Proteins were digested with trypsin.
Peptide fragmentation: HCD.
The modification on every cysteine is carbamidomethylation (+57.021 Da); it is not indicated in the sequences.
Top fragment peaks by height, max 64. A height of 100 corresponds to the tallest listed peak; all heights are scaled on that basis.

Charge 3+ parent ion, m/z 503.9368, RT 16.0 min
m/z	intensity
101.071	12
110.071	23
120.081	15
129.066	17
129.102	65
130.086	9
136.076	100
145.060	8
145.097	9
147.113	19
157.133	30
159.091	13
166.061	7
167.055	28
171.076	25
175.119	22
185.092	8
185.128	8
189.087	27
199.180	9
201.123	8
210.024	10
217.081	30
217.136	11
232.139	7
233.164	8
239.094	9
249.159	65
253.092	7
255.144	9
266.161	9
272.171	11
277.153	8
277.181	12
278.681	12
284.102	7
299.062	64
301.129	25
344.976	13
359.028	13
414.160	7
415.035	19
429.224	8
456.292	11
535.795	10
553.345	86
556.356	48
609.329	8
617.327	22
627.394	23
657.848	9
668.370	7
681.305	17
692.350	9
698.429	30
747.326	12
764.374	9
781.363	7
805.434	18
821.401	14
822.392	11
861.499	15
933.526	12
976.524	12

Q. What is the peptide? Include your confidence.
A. YIYHKHDPALPR, very high, 99%

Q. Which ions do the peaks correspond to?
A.
175.119 y1 +R
272.171 y2 +P
456.292 y4 +AL
553.345 y5 +P
668.370 y6 +D
805.434 y7 +H
933.526 y8 +K
535.795 y9(2+) +H
617.327 y10(2+) +Y
277.153 b2 +YI
255.144 y2-NH3
249.159 a2
429.224 internal-YHK
110.071 imm(H)
136.076 imm(Y)

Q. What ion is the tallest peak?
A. The signal at m/z 136.076 is annotated imm(Y): the immonium ion of tyrosine.